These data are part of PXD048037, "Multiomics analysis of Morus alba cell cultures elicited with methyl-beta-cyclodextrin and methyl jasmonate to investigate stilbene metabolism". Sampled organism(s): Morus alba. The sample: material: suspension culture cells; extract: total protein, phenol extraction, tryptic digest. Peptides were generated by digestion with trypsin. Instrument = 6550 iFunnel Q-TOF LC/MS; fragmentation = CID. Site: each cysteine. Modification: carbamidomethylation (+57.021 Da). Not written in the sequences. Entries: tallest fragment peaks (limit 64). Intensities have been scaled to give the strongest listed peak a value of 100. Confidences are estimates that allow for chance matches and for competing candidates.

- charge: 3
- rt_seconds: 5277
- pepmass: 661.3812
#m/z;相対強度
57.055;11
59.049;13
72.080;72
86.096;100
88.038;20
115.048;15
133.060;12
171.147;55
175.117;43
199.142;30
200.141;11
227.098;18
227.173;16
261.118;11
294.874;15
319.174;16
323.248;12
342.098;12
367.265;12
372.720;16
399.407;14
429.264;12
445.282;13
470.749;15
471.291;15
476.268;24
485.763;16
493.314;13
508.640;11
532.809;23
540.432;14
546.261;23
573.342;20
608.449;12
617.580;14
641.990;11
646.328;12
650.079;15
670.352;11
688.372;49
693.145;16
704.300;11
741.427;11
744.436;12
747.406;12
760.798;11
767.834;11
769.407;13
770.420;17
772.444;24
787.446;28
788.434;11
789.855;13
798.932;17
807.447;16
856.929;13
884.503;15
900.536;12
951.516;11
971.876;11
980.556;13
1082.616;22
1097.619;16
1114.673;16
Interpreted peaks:
imm(V): 72.080
imm(L/I): 86.096
imm(D): 88.038
a2: 171.147
y1: 175.117
b2: 199.142
int. LL: 227.173
y3: 445.282
b6-H2O: 493.314
y4: 573.342
y5-H2O: 670.352
y5: 688.372
b9: 769.407
y6-NH3: 770.420
y6: 787.446
y15-NH3^2: 798.932
y15^2: 807.447
y7: 900.536
b11-H2O: 951.516
b12: 1082.616
y9-NH3: 1097.619
y9: 1114.673
Candidate: VVGLAAGSNVTLLVDQVK[Carbamyl]R
Posterior probability: 90%
Modified residues: carbamylation on K18
Chemical formula: C86H152N26O27
Theoretical neutral mass: 1981.1320 Da
Precursor error: -5.2 ppm
Share of listed intensity explained: 51%
Bonds covered: 10 of 18
Stretches of unproven order: G3-L4, A5-N9, T11-L12, V17-K18